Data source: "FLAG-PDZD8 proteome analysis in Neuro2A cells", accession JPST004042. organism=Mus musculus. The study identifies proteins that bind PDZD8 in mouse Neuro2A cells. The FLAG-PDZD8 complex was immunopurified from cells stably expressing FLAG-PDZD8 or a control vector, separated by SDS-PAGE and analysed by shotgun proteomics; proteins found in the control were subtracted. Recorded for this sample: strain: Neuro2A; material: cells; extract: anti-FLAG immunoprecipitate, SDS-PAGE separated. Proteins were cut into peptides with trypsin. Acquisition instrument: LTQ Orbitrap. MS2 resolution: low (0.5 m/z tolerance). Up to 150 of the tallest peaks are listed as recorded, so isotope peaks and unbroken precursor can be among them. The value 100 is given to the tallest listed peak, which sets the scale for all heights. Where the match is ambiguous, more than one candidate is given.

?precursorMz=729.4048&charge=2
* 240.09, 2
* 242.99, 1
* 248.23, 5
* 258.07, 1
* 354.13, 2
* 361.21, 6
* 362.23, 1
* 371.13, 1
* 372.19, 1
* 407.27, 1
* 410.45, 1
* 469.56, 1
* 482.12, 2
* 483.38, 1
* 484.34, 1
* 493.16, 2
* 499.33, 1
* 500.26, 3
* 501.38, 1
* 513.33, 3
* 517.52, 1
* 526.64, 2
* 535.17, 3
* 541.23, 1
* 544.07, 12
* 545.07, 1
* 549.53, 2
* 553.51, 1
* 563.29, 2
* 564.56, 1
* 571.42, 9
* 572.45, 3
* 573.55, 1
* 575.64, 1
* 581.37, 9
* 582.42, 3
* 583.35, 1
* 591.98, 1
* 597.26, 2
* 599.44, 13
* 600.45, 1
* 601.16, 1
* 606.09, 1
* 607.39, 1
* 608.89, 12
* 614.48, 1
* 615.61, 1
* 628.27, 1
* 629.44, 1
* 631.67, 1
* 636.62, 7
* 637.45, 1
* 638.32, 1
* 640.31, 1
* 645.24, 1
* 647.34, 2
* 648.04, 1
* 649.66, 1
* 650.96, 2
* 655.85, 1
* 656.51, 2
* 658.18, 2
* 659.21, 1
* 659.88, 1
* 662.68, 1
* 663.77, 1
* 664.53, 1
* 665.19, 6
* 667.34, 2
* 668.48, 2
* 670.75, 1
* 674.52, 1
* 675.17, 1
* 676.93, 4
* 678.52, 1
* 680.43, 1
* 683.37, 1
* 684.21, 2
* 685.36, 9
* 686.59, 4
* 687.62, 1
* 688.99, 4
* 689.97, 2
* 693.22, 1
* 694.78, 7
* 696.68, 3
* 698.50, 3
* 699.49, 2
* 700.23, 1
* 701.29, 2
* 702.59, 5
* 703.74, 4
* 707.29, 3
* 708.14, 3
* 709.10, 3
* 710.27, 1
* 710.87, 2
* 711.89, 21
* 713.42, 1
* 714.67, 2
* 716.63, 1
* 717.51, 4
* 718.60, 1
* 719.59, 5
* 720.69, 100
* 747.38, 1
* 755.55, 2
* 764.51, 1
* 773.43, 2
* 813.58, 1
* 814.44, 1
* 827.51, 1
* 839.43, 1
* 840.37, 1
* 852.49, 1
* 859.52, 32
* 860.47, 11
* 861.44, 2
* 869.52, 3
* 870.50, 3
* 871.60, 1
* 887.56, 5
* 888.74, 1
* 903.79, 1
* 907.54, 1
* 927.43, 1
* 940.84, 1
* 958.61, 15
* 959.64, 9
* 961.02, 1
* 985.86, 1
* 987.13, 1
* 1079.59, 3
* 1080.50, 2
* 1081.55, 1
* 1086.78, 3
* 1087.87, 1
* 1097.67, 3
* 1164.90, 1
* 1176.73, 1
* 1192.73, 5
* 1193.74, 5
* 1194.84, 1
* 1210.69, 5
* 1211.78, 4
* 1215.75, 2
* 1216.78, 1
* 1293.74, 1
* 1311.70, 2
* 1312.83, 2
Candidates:
1. ELEKVC(pam)NPIITK	0.75
Precursor neutral mass: 1456.795 Da
Peak identities: 720.69 = prec-H2O^2, 859.52 = y7, 958.61 = y8, 599.44 = b5, 544.07 = y9^2, 860.47 = y7+i, 581.37 = b5-H2O, 571.42 = y5, 959.64 = y8+i, 685.36 = y6, 361.21 = y3, 248.23 = y2, 1210.69 = b10, 1193.74 = b10-NH3, 887.56 = b7, 1192.73 = b10-H2O, 1211.78 = b10+i, 869.52 = b7-H2O, 1079.59 = b9-H2O, 572.45 = y5+i, 1097.67 = b9, 1086.78 = y9, 500.26 = b4, 773.43 = b6, 668.48 = y6-NH3, 1194.84 = b10-NH3+i, 362.23 = y3+i, 888.74 = b7+i, 1087.87 = y9+i, 600.45 = b5+i, 501.38 = b4+i